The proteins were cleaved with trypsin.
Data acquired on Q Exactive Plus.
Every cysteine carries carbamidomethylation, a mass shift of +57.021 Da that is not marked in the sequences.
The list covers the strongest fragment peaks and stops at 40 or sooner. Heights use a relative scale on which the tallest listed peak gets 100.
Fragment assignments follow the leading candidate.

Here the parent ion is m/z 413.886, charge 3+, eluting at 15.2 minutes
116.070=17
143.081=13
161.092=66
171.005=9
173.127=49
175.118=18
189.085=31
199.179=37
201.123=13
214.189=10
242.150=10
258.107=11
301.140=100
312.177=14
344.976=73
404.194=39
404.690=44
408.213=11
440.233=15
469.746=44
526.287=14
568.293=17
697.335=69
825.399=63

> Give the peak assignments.
y1 = 175.118, y2 = 312.177, y3 = 440.233, y4 = 568.293, y5 = 697.335, y6 = 825.399, y7 2+ = 469.746, y8 2+ = 526.287, b2 = 189.085, y6-H2O 2+ = 404.194, y6-NH3 2+ = 404.690, a2 = 161.092, p-NH3 3+ = 408.213, SI-CO internal = 173.127, SI internal = 201.123, IQ internal = 242.150, QE internal = 258.107

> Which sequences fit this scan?
TSIIQEQQHR, high

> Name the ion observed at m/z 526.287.
For m/z 526.287, the assignment is y8 2+: the last 8 residues (IIQEQQHR), charge 2+.

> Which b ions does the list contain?
b2.

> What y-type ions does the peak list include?
y1, y2, y3, y4, y5, y6, y7 and y8.

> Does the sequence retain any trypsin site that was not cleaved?
The peptide contains none.